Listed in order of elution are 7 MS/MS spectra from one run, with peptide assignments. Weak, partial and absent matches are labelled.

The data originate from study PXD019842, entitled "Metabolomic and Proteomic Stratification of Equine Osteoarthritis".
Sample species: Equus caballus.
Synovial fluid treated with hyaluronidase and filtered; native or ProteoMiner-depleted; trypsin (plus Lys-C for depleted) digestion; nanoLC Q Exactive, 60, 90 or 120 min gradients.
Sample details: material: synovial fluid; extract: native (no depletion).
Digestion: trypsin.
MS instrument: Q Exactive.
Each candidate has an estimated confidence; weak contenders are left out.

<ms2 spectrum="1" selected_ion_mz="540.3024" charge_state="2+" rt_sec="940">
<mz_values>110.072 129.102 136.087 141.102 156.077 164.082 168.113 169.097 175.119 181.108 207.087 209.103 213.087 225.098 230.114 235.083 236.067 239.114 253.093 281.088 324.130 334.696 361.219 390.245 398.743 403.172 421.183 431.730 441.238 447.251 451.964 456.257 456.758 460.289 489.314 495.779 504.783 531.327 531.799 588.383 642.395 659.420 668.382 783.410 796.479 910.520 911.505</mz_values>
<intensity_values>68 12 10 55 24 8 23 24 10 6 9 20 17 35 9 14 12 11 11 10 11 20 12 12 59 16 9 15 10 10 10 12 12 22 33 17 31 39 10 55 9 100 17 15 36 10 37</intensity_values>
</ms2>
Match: APN[Deamidated]HAVVSRK
Estimated probability: 99%
Formula: C46H78N16O14 | Calculated monoisotopic mass: 1078.5883 Da | Precursor mass error: +1.8 ppm | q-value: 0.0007 | Residues the ladder does not order: S8-K10
Identified fragments: 110.07 = immonium H, 129.10 = y1-H2O, 141.10 = a2, 169.10 = b2, 181.11 = internal-HA-CO, 209.10 = internal-HA, 213.09 = internal-PN[Deamidated], 225.10 = internal-N[Deamidated]H-CO, 253.09 = internal-N[Deamidated]H, 324.13 = internal-N[Deamidated]HA, 390.25 = y3, 398.74 = y7++, 403.17 = b4-H2O, 421.18 = b4, 447.25 = y8-H2O++, 456.26 = y8++, 456.76 = y8++ 13C, 489.31 = y4, 495.78 = y9-H2O++, 504.78 = y9++, 588.38 = y5, 642.40 = y6-NH3, 659.42 = y6, 796.48 = y7, 911.51 = y8

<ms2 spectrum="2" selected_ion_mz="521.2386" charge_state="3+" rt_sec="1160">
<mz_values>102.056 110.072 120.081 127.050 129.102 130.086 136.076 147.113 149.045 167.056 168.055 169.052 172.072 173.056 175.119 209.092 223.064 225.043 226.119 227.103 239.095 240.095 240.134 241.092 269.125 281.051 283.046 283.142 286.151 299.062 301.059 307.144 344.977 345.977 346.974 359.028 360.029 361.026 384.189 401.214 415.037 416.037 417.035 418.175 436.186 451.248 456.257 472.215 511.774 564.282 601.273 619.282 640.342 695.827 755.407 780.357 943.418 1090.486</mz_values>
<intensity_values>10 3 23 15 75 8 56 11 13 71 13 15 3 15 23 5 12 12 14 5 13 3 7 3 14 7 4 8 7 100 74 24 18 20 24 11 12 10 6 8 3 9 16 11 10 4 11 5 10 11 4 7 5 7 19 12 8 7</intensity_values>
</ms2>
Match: GN[Deamidated]GNKFYSEKEC[Carbamidomethyl]K
Estimated probability: 85%
Could also be: GNGN[Deamidated]KFYSEKEC[Carbamidomethyl]K 10%
These differ only in where the modification sits.
Formula: C66H100N18O24S | Calculated monoisotopic mass: 1560.6879 Da | Precursor mass error: +3.9 ppm | Residues the ladder does not order: G1-N2, G3-K5, S8-E9
Identified fragments (best match): 102.06 = immonium E, 120.08 = immonium F, 129.10 = y1-H2O, 130.09 = y1-NH3, 136.08 = immonium Y, 147.11 = y1, 173.06 = b2, 307.14 = y2, 418.18 = y3-H2O, 436.19 = y3, 472.22 = b5, 564.28 = y4, 601.27 = b6-H2O, 619.28 = b6, 780.36 = y6, 943.42 = y7, 1090.49 = y8

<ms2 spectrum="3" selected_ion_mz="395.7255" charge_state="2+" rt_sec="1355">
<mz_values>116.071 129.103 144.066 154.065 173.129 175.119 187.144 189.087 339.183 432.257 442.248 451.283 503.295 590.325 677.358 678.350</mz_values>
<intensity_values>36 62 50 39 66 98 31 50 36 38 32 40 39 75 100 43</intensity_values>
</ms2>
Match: LSSAKER
Estimated probability: 99%
Formula: C32H59N11O12 | Calculated monoisotopic mass: 789.4345 Da | Precursor mass error: +2.5 ppm | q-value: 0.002 | Cleavage: one end was not made by the enzyme | Residues the ladder does not order: K5-E6
Identified fragments: 173.13 = a2, 175.12 = y1, 339.18 = y6++, 432.26 = y3, 503.30 = y4, 590.33 = y5, 677.36 = y6

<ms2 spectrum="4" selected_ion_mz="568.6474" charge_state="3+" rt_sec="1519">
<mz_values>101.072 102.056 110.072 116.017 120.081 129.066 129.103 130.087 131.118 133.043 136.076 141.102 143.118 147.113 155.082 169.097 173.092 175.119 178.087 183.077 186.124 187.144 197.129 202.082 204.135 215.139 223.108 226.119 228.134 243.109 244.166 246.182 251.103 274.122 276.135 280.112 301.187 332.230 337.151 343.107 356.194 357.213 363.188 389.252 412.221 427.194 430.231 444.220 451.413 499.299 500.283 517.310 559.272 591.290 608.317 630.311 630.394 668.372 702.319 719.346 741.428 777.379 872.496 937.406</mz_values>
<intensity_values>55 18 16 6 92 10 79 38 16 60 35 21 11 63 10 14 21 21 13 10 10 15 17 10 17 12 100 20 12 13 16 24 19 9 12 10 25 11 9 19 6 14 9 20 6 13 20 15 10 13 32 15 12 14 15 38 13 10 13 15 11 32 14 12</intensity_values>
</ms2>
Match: KNSNFQLNQLQGK[Carbamidomethyl]K
Estimated probability: 70%
Identified fragments: 101.07 = immonium Q, 120.08 = immonium F, 129.10 = y1-H2O, 130.09 = y1-NH3, 147.11 = y1, 226.12 = b2-NH3, 332.23 = y2, 356.19 = internal-QLN, 389.25 = y3, 427.19 = b4-NH3, 444.22 = b4, 499.30 = y4-H2O, 500.28 = y4-NH3, 517.31 = y4, 591.29 = b5, 630.39 = y5, 702.32 = b6-NH3, 719.35 = b6, 741.43 = y6-NH3, 872.50 = y7

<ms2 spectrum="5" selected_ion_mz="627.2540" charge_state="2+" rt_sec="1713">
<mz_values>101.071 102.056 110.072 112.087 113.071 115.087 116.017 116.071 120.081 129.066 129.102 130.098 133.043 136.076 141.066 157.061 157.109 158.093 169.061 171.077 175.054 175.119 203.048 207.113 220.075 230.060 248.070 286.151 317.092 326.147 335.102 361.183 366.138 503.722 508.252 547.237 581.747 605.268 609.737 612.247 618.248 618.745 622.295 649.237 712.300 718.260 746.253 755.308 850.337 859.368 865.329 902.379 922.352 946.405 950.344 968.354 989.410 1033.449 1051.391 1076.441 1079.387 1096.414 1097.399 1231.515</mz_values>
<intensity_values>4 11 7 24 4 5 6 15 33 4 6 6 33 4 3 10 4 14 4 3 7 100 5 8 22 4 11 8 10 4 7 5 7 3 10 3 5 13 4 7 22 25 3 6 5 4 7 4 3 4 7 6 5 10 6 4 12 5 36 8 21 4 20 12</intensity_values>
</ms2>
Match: not identified

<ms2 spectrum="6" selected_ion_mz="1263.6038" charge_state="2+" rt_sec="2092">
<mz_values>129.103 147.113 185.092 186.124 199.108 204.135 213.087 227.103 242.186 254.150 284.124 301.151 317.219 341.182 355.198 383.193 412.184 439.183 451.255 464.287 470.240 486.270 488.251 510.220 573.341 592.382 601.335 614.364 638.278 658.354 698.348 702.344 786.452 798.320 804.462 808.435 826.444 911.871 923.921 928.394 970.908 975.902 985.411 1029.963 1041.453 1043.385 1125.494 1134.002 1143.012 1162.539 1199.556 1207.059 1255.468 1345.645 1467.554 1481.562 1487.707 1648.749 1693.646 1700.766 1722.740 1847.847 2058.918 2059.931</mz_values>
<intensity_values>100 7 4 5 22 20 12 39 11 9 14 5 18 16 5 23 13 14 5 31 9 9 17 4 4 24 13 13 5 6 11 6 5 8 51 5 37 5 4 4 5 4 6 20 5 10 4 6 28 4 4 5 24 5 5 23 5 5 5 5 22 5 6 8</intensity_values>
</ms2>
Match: LKPEPDAQC[Carbamidomethyl]AAFQEDPDKFLGK with a sodium ion in place of a proton (+21.982 Da) (unlocalised)
Estimated probability: 90%
Identified fragments: 129.10 = y1-H2O, 147.11 = y1, 186.12 = y2-H2O, 204.14 = y2, 242.19 = b2, 284.12 = internal-PDA, 317.22 = y3, 341.18 = internal-PDK, 355.20 = internal-KPE, 412.18 = internal-PDAQ, 439.18 = internal-PEPD, 451.26 = b4-NH3, 464.29 = y4, 488.25 = internal-PDKF, 510.22 = internal-PEPDA, 592.38 = y5, 601.34 = internal-PDKFL, 638.28 = internal-PEPDAQ, 658.35 = internal-PDKFLG, 786.45 = y7-H2O, 804.46 = y7, 923.92 = y16++, 1029.96 = y18++, 1134.00 = y20-H2O++, 1143.01 = y20++, 1207.06 = y21++, 1345.65 = y11, 1487.71 = y13, 1722.74 = b15, 2058.92 = y18, 2059.93 = y18 13C

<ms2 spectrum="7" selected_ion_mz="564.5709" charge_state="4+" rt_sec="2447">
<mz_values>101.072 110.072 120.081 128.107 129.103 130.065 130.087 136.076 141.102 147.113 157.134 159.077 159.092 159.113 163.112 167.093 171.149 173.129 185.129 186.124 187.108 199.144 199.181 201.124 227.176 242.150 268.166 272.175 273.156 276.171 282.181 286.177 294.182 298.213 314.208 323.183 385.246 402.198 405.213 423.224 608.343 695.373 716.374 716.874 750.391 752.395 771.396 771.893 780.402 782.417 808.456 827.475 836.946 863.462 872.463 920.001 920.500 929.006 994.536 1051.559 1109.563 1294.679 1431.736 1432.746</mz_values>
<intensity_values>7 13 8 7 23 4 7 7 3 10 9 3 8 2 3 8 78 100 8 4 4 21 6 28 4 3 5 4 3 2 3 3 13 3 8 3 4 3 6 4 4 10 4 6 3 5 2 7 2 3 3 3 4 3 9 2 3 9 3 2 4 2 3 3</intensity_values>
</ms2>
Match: VVSILAIQHK[Carbamidomethyl]DWLSGKEFK
Estimated probability: 60%
Could also be: VVSILAIQH[Carbamidomethyl]KDWLSGKEFK 15%
These differ only in where the modification sits.
Identified fragments (best match): 101.07 = immonium Q, 110.07 = immonium H, 120.08 = immonium F, 129.10 = y1-H2O, 130.09 = y1-NH3, 147.11 = y1, 157.13 = internal-LA-CO, 159.09 = immonium W, 159.11 = internal-VS-CO, 171.15 = a2, 173.13 = internal-SI-CO, 185.13 = internal-LA, 186.12 = internal-GK, 187.11 = internal-VS, 199.14 = b2, 199.18 = internal-IL-CO, 201.12 = internal-SI, 227.18 = internal-IL, 242.15 = internal-IQ, 268.17 = b3-H2O, 273.16 = internal-SGK, 276.17 = y2-H2O, 286.18 = b3, 294.18 = y2, 298.21 = internal-ILA, 314.21 = internal-SIL, 323.18 = internal-HK[Carbamidomethyl], 385.25 = internal-SILA, 402.20 = internal-SGKE, 405.21 = y3-H2O, 423.22 = y3, 608.34 = y5, 695.37 = y6, 716.37 = y11++, 716.87 = y11++ 13C, 771.40 = y12-H2O++, 771.89 = y12-NH3++, 780.40 = y12++, 808.46 = y7, 836.95 = y13++, 863.46 = y14-H2O++, 872.46 = y14++, 920.00 = y15-H2O++, 920.50 = y15-NH3++, 929.01 = y15++, 994.54 = y8, 1109.56 = y9, 1294.68 = y10, 1431.74 = y11, 1432.75 = y11 13C